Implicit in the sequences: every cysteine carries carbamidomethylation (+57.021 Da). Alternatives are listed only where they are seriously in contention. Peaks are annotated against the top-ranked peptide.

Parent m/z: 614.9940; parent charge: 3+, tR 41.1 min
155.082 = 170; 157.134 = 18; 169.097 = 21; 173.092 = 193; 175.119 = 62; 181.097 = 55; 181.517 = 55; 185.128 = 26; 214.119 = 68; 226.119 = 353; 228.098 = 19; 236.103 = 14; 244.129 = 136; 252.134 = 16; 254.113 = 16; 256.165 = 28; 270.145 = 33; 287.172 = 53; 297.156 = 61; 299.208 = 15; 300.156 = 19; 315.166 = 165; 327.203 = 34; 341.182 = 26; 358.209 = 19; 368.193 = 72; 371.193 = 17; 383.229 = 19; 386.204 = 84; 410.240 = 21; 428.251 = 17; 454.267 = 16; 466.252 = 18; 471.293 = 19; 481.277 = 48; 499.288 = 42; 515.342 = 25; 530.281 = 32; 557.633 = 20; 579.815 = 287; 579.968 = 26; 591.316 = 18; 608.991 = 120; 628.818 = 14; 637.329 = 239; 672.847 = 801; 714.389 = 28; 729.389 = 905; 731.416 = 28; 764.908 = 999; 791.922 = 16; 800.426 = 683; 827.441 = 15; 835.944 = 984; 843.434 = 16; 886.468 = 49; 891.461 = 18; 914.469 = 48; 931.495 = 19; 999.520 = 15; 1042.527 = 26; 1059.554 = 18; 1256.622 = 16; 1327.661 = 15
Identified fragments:
  175.119 y1 +R
  515.342 y4 +ALR
  731.416 y6 +SE
  931.495 y8 +AE
  466.252 y8++
  1059.554 y9 +Q
  530.281 y9++
  579.815 y10++ +V
  637.329 y11++ +D
  672.847 y12++ +A
  729.389 y13++ +L
  764.908 y14++ +A
  800.426 y15++ +A
  835.944 y16++ +A
  557.633 y16+++
  886.468 y17++ +T
  591.316 y17+++
  173.092 b2 +AT
  244.129 b3 +A
  315.166 b4 +A
  386.204 b5 +A
  499.288 b6 +L
  714.389 y6-NH3
  843.434 y7-NH3
  914.469 y8-NH3
  1042.527 y9-NH3
  1256.622 y11-NH3
  628.818 y11-NH3++
  1327.661 y12-NH3
  155.082 b2-H2O
  226.119 b3-H2O
  297.156 b4-H2O
  368.193 b5-H2O
  481.277 b6-H2O
  287.172 a4
  358.209 a5
  471.293 a6
  608.991 parent-H2O+++
  157.134 internal-AL-CO
  185.128 internal-AL
  214.119 internal-AAA
  256.165 internal-AAL
  300.156 internal-LAD
  327.203 internal-AAAL
  371.193 internal-ALAD
Peptide: ATAAALADVQAESEALRR [almost certain, 99%]
Modifications: none
Chemical formula: C76H131N25O28
Monoisotopic mass: 1841.9595 Da
Explained intensity: 94%
Bond coverage: 13 of 17
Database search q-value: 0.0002
Protein: Uncharacterized protein (CHLRE_07g317850v5, A8I6L8)
Residues: 299-316
Taxon: Chlamydomonas reinhardtii
Precursor neutral mass: 1841.960 Da

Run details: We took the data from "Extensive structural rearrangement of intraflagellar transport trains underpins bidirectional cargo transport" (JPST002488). The biological source of the sample is Chlamydomonas reinhardtii. Sample details: strain: CC-4422 (dhc1b-3, mt+); genotype: dhc1b-3 temperature-sensitive dynein-2 heavy chain mutant; material: cilia; treatment: 34 °C for 10 hours, in situ DSSO cross-linking; medium: Tris-acetate-phosphate (TAP); extract: DSSO cross-linked peptides, size exclusion chromatography fraction; fraction: SEC C4. Enzymatic digestion was performed using trypsin. The instrument in this experiment was Orbitrap Eclipse.